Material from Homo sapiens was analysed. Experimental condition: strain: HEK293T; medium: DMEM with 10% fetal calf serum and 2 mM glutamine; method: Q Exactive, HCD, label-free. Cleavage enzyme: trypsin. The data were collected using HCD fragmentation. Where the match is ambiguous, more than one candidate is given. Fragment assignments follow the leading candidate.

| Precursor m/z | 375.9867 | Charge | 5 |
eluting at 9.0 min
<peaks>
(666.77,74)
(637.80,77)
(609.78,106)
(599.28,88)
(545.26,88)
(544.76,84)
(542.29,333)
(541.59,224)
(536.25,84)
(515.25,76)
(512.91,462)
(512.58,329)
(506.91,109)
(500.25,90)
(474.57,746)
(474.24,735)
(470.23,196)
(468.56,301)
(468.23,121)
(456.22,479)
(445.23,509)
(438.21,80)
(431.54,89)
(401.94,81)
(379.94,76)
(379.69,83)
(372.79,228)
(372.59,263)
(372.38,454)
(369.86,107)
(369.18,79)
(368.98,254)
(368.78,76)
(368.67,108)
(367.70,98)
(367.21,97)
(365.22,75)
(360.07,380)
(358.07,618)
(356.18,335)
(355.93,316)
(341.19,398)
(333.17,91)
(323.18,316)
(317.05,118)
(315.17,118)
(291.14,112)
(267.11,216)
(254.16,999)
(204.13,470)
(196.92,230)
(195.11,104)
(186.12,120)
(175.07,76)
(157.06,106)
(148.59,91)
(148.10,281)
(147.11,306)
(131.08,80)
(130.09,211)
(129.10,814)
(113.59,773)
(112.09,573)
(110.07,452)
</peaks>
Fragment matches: 147.11 -> y1, 204.13 -> y2, 333.17 -> y3, 470.23 -> y4, 599.28 -> y5, 368.67 -> y6 2+, 445.23 -> y11 3+, 474.24 -> y12 3+, 512.58 -> y13 3+, 541.59 -> y14 3+, 254.16 -> b2, 341.19 -> b3, 456.22 -> b4, 515.25 -> b13 3+, 129.10 -> y1-H2O, 130.09 -> y1-NH3, 186.12 -> y2-H2O, 315.17 -> y3-H2O, 291.14 -> y5-H2O 2+, 323.18 -> b3-H2O, 438.21 -> b4-H2O, 372.38 -> prec-H2O 5+, 372.59 -> prec-NH3 5+, 157.06 -> int. SS-H2O, 175.07 -> int. SS, 267.11 -> int. EH, 110.07 -> Imm-H, 112.09 -> Imm-R-NH3, 372.79 -> prec-NH3 5+ M+1, 474.57 -> y12 3+ M+1, 512.91 -> y13 3+ M+1
Ranked matches:
1. RPSDSSRPKEHEHEGK | 99%
Chemical formula: C76H122N28O28
Monoisotopic mass: 1874.8983 Da
Organism: Homo sapiens